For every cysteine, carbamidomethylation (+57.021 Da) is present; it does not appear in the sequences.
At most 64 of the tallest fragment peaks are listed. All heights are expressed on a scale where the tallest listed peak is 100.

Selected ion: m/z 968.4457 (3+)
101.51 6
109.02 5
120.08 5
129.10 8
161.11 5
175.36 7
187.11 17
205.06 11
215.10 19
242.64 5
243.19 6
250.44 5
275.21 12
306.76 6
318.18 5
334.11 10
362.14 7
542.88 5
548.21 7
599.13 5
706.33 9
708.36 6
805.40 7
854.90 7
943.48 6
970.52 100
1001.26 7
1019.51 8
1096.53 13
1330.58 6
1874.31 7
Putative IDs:
1. DVM(ox)GEVAQLSQFDEELYQVSGDGDKK (prob. 90%)
Modified residues: oxidation on M3
Theoretical neutral mass: 2902.3178 Da
Mass error: -0.9 ppm
Explained intensity: 34%
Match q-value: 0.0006
From protein: serine--tRNA ligase (Tb11.02.5020, Q384V4)
Position in protein: 234-259
Neutral mass: 2902.315 Da
Residues the ladder does not order: D1-V2, G4-E5, V6-L16, Y17-Q18, S20-D24
Fragment assignments:
b2 215.10
a2 187.11
y10 1096.53
y2 275.21
int. M(ox)GE 334.11
y7 706.33
y1-H2O 129.10
b5 548.21
b3 362.14
y8 805.40
immonium F 120.08

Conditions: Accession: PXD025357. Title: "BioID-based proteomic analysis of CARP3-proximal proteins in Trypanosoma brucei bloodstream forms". The sample is from Trypanosoma brucei. Sample details: material: cells; time: bloodstream form. Protein digestion was performed with trypsin. For these measurements the instrument was Q Exactive. Processing: isotope clusters collapsed and converted to charge 1; other peaks left as measured.